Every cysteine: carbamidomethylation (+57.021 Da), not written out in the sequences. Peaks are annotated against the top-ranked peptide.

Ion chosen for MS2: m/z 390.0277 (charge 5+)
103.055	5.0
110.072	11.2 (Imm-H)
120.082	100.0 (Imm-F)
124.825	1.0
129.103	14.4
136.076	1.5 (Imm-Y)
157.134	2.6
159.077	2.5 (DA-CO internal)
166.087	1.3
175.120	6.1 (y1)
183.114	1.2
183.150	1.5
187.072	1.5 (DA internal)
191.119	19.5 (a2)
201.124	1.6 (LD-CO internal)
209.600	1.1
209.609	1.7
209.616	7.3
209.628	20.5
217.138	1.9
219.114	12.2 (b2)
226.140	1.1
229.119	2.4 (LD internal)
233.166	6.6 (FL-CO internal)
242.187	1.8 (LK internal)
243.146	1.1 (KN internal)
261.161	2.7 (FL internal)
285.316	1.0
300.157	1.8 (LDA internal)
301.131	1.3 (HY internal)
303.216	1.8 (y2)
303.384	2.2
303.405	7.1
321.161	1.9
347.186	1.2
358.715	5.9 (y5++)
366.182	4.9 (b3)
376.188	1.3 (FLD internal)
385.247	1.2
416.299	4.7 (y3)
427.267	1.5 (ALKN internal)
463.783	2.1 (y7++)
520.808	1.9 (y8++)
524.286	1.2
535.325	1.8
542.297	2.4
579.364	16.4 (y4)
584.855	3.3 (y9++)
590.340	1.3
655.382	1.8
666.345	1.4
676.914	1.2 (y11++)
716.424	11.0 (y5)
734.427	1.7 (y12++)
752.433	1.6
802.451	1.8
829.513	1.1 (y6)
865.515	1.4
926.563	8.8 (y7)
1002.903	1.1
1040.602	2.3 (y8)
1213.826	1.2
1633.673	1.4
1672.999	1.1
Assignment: FAFLDALKNPLHYLKR [99%]
PTMs: none
Elemental formula: C94H144N24O21
Monoisotopic mass: 1945.0938 Da
Share of listed intensity explained: 72%
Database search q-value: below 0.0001
Source protein: ATPase family AAA domain-containing protein 3A homolog (bor, Q9VEX6)
Species: Drosophila melanogaster
Measured neutral mass: 1945.102 Da

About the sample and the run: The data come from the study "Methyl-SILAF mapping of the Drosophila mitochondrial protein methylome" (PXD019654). The sample was sourced from Drosophila melanogaster. The study maps mitochondrial protein methylation in Drosophila larvae using stable isotope labelling of amino acids in flies (methyl-SILAF) on holidic food. These runs appear to test whether folate species contribute methyl groups to proteins: larvae were fed heavy-labelled serine and total lysates were compared with a background run. The digesting enzyme was trypsin. Fragmentation was done with HCD.